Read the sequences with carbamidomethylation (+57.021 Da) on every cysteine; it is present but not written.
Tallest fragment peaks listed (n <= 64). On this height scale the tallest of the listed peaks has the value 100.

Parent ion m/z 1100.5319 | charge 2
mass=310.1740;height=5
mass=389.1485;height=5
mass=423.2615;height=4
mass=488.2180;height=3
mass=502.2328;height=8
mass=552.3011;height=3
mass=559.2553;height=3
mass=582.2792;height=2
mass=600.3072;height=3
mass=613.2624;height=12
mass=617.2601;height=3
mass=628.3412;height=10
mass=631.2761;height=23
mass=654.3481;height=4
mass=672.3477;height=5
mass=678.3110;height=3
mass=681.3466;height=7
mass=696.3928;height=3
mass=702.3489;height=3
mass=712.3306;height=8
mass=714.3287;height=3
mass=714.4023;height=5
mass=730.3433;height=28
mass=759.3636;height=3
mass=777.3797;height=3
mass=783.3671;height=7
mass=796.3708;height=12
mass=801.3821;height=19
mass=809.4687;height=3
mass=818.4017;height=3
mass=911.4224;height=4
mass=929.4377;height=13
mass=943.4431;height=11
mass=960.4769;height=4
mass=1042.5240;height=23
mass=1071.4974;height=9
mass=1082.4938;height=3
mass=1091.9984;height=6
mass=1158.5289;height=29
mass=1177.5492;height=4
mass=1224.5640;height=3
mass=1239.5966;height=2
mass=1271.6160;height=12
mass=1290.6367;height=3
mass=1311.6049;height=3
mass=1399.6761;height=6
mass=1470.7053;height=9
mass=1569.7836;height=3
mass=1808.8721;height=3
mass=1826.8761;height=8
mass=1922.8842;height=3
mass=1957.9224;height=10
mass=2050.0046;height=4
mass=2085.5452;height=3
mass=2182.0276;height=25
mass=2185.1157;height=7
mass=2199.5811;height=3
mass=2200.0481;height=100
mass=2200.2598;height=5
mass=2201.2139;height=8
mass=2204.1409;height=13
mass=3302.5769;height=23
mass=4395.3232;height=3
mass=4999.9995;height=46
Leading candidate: EIMQEVAQLSQFDEELYK
Est. probability: 0.99
Mods: none; Error: +4.0 ppm; Explained intensity: 63%; Backbone bonds with an ion: 15 of 17; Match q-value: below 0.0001
Peak annotations: y2 310.1740; y3 423.2615; y4 552.3011; y5 681.3466; y6 796.3708; y7 943.4431; y8 1071.4974; y9 1158.5289; y10 1271.6160; y11 1399.6761; y12 1470.7053; y13 1569.7836; y15 1826.8761; y16 1957.9224; b4 502.2328; b5 631.2761; b6 730.3433; b7 801.3821; b8 929.4377; b9 1042.5240; y15-H2O 1808.8721; b5-H2O 613.2624; b6-H2O 712.3306; b7-H2O 783.3671; b8-H2O 911.4224; b11-H2O 1239.5966; a6 702.3489; parent 2200.0481; MQE internal 389.1485; MQEV internal 488.2180

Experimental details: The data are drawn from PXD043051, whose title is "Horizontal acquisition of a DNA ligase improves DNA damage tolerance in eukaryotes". Sample source (organism): Adineta vaga. The sample: material: whole animal soluble protein extract. Enzyme: trypsin. Run on timsTOF Pro.